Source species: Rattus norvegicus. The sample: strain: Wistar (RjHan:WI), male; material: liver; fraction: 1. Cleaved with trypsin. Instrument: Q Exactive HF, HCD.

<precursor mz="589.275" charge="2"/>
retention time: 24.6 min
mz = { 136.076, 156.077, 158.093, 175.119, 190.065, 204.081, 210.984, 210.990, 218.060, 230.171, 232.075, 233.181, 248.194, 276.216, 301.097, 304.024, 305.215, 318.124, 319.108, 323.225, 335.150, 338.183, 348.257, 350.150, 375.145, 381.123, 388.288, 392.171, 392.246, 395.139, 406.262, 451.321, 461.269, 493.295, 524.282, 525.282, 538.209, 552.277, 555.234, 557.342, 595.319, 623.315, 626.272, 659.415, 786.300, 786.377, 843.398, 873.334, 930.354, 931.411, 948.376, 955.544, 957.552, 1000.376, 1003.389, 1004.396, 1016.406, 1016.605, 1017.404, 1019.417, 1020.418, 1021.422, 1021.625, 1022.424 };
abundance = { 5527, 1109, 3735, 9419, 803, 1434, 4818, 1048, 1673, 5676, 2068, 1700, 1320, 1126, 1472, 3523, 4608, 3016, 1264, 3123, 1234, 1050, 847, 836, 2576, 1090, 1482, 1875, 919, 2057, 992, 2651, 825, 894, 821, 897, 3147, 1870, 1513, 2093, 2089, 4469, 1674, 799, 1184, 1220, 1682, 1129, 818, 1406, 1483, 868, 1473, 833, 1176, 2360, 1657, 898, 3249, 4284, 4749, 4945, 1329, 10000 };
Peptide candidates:
1. [+304.2071]-SC[+57.0215]AYGC[+57.0215]R - very high
Monoisotopic mass: 1176.5341 Da; Cleavages seen: 6 of 6; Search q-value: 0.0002
Assignments: Imm-Y (136.076), y(1)-NH3 (158.093), y(1) (175.119), tag ion (305.215), y(2)-NH3 (318.124), y(2) (335.150), y(3)-NH3 (375.145), YGC[+57.0215] internal (381.123), y(3) (392.171), b(1) (392.246), C[+57.0215]AY internal (395.139), a(2) (524.282), y(4)-NH3 (538.209), b(2) (552.277), y(4) (555.234), a(3) (595.319), b(3) (623.315), y(5) (626.272), y(6) (786.300), b(4) (786.377), b(5) (843.398)